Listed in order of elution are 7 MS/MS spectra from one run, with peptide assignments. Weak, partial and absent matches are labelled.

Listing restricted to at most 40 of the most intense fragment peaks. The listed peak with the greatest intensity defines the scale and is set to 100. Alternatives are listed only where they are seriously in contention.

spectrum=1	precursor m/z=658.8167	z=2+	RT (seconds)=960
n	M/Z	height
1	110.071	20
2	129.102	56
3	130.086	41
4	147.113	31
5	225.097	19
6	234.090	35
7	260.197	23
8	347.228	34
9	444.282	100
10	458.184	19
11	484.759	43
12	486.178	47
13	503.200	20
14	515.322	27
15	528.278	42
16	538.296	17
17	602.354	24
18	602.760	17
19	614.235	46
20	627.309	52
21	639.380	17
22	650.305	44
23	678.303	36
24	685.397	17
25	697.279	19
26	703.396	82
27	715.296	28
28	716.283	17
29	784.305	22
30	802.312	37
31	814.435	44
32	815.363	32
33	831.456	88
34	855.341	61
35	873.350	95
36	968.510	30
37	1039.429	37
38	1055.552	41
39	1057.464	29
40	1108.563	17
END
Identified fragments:
ion	m/z
y(1) +K	147.113
y(2) +L	260.197
y(3) +S	347.228
y(4) +P	444.282
y(5) +A	515.322
y(6) +S	602.354
y(7) +T	703.396
y(8) +Q	831.456
y(9) +H	968.510
y(9) 2+	484.759
y(10) +S	1055.552
y(10) 2+	528.278
b(4)	486.178
b(5) +Q	614.235
b(7) +TS	802.312
b(8) +A	873.350
y(1)-H2O	129.102
y(1)-NH3	130.086
y(7)-H2O	685.397
y(8)-NH3	814.435
b(6)-H2O	697.279
b(7)-H2O	784.305
b(8)-H2O	855.341
b(10)-H2O	1039.429
a(2)	234.090
a(4)	458.184
p-NH3 2+	650.305
int(SH)	225.097
immonium H	110.071
Interpretation: SC[+71.0371]SHQTSAPSLK [0.75]

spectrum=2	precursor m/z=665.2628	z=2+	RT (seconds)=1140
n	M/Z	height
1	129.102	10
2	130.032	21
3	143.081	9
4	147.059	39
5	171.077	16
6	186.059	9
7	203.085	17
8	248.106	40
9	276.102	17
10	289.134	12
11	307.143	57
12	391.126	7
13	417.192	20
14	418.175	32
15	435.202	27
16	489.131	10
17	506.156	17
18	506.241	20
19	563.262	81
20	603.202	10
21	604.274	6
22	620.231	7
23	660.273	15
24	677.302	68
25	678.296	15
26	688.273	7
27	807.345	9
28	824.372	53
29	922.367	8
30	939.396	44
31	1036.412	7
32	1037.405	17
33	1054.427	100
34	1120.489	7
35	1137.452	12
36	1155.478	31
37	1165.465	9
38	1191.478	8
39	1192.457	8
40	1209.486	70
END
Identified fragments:
ion	m/z
y(2) +C[+57.0215]K	307.143
y(3) +Q	435.202
y(4) +A	506.241
y(5) +G	563.262
y(6) +N	677.302
y(7) +F	824.372
y(8) +D	939.396
y(9) +D	1054.427
y(10) +T	1155.478
b(2) +C[+71.0371]T	276.102
b(3) +D	391.126
b(4) +D	506.156
y(1)-H2O	129.102
y(2)-H2O	289.134
y(3)-H2O	417.192
y(3)-NH3	418.175
y(6)-NH3	660.273
y(7)-NH3	807.345
y(8)-NH3	922.367
y(9)-H2O	1036.412
y(9)-NH3	1037.405
y(10)-H2O	1137.452
a(1)	147.059
a(2)	248.106
Interpretation: C[+71.0371]TDDFNGAQC[+57.0215]K [0.90]

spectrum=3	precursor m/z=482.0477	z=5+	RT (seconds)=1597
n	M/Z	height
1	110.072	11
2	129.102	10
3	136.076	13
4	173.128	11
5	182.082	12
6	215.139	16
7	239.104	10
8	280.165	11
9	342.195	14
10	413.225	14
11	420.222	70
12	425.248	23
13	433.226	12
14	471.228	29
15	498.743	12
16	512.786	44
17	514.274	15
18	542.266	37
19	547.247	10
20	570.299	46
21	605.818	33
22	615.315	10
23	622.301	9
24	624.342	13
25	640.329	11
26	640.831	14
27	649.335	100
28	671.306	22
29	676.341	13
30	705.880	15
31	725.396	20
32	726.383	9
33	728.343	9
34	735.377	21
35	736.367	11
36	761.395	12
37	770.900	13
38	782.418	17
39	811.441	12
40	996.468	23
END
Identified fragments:
ion	m/z
y(3) +HTR	413.225
y(4) +T	514.274
y(5) +T	615.315
y(7) +PV	811.441
y(9) 2+ +GR	512.786
y(9) 3+	342.195
y(10) 2+ +D	570.299
y(11) 2+ +A	605.818
y(12) 2+ +S	649.335
y(12) 3+	433.226
y(13) 2+ +L	705.880
y(14) 2+ +E[-18.0106]	761.395
b(4)	471.228
b(5) +A	542.266
b(6) +E	671.306
b(9) +TLE[-18.0106]	996.468
b(9) 2+	498.743
y(12)-H2O 2+	640.329
y(12)-NH3 2+	640.831
int(TL)	215.139
immonium H	110.072
Interpretation: RQEGAETLE[-18.0106]LSADGRPVTTHTR [0.70]; alternatively RQEGAET[-18.0106]LELSADGRPVTTHTR [0.20]
The fragments leave the site open.

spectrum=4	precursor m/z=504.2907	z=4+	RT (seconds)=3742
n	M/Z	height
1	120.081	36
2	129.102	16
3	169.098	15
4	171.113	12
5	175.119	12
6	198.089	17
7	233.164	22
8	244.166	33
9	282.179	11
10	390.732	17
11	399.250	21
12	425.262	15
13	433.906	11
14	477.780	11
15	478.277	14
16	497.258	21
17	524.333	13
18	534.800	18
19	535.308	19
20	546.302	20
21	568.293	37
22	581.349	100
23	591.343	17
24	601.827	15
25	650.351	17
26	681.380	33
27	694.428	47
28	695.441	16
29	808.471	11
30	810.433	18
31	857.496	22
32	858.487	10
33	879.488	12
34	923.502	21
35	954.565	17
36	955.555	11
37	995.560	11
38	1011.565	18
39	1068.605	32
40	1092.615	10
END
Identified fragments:
ion	m/z
y(1) +R	175.119
y(3) +HL	425.262
y(4) +V	524.333
y(5) +G	581.349
y(6) +L	694.428
y(7) +Y	857.496
y(8) +P	954.565
y(8) 2+	477.780
y(9) +G	1011.565
y(10) +G	1068.605
y(10) 2+	534.800
y(11) 2+ +L	591.343
Interpretation: M[+15.9949]KVKLGSALGGPYLGVHLR isolated at M+2 [0.90]

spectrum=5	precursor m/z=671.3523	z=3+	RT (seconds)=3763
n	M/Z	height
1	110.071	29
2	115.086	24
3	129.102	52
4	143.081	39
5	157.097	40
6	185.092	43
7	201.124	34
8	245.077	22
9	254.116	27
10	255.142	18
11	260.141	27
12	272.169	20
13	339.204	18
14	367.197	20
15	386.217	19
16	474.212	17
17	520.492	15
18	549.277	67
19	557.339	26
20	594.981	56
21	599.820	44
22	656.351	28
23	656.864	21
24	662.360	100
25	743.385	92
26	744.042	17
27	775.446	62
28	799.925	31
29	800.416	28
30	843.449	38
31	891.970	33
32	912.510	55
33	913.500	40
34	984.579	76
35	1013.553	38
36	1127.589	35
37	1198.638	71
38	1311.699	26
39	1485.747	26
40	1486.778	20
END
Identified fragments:
ion	m/z
y(2) +PR	272.169
y(3) +N	386.217
y(4) +Y	549.277
y(5) +L	662.360
y(6) +L	775.446
y(7) +H	912.510
y(8) +T	1013.553
y(9) +N	1127.589
y(10) +A	1198.638
y(10) 2+	599.820
y(11) +I	1311.699
y(11) 2+	656.351
y(12) +C[+71.0371]	1485.747
y(12) 2+	743.385
y(13) 2+ +I	799.925
y(14) 2+ +S	843.449
y(15) 2+ +P	891.970
y(15) 3+	594.981
b(2) +AA	143.081
y(2)-NH3	255.142
a(2)	115.086
int(SP-CO)	157.097
int(SP)	185.092
int(SI)	201.124
immonium H	110.071
Interpretation: AASPSIC[+71.0371]IANTHLLYNPR [0.90]

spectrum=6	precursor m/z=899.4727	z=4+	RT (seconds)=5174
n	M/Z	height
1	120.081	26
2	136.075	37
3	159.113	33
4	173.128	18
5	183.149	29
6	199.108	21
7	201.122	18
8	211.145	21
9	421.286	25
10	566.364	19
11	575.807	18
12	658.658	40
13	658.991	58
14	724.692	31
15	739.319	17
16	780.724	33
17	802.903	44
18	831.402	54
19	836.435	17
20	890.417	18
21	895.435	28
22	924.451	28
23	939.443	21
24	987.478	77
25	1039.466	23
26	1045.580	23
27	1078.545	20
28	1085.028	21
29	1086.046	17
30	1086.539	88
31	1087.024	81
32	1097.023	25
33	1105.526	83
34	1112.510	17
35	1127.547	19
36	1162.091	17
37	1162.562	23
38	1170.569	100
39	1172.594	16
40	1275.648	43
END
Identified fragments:
ion	m/z
y(19) 2+	802.903
y(20) 2+ +G	831.402
y(21) 2+ +Q	895.435
y(23) 2+ +PS	987.478
y(23) 3+	658.658
y(25) 2+ +PT	1086.539
y(25) 3+	724.692
y(27) 2+ +PA	1170.569
y(27) 3+	780.724
y(29) 2+ +PL	1275.648
b(10)	1045.580
int(PL-CO)	183.149
int(PT)	199.108
int(PL)	211.145
y(23) 3+ M+1	658.991
Interpretation: SEPTPLPLPLPLPAPTPSQGPSPSSPGPGGPGGGGGR[+14.0157]GR [0.25]

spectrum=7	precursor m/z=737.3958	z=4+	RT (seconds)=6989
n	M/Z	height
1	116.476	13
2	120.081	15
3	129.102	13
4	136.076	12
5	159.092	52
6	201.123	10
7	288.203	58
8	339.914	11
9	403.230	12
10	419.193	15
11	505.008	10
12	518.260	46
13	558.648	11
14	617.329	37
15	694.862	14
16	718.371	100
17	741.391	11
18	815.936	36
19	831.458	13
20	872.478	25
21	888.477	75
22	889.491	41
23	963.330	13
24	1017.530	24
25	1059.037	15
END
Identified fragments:
ion	m/z
y(2) +IR	288.203
y(3) +D	403.230
y(5) +VD	617.329
y(6) +T	718.371
y(7) +L	831.458
y(8) +G	888.477
y(9) +E	1017.530
b(4)	419.193
b(5) +V	518.260
b(15) 2+	815.936
b(16) 2+ +L	872.478
a(2)	129.102
int(TV)	201.123
immonium F	120.081
immonium W	159.092
Interpretation: GVFDVDKKN[+0.9840]GLTLIELWEGLTVDDIR [0.90]

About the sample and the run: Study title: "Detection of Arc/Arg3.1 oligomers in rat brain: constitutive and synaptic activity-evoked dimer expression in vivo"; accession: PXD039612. The sample is from Rattus norvegicus. Proteins were digested with trypsin. The spectra come from Orbitrap Exploris 480, and fragmentation was by HCD.